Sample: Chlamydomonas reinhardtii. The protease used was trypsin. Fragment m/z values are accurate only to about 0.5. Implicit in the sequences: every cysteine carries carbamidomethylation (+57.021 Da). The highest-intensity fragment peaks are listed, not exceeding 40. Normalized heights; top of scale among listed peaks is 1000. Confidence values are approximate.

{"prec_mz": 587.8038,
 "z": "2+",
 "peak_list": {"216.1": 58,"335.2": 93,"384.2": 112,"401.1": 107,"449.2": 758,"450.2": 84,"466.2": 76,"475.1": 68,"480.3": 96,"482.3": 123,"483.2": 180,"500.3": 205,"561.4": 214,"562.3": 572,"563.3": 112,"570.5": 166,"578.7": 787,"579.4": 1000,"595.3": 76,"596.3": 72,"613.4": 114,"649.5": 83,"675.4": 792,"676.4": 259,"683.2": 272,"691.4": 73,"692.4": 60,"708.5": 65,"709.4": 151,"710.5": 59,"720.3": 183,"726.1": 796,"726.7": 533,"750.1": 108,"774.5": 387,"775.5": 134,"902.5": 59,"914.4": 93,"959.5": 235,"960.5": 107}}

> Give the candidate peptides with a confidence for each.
{"TNGQVLINCR": "99%"}

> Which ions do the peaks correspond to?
[(675.4, "y5"), (578.7, "precursor-H2O^2"), (449.2, "y3"), (562.3, "y4"), (774.5, "y6"), (676.4, "y5 iso1"), (959.5, "y8"), (500.3, "b5"), (483.2, "b5-NH3"), (709.4, "b7-NH3"), (775.5, "y6 iso1"), (482.3, "b5-H2O"), (613.4, "b6"), (563.3, "y4 iso1"), (384.2, "b4-NH3"), (960.5, "y8 iso1"), (401.1, "b4"), (480.3, "y8^2"), (335.2, "y2"), (450.2, "y3 iso1"), (595.3, "b6-H2O"), (708.5, "b7-H2O"), (902.5, "y7"), (710.5, "b7-NH3 iso1"), (216.1, "b2")]

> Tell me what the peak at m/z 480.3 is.
What appears at m/z 480.3 is y8^2, namely the last 8 residues (GQVLINCR), charge 2+.

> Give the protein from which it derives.
Small nuclear ribonucleoprotein Sm D2 (CHLRE_10g453450v5, A8I074), residues 34 to 43.

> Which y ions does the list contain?
y2, y3, y4, y5, y6, y7 and y8.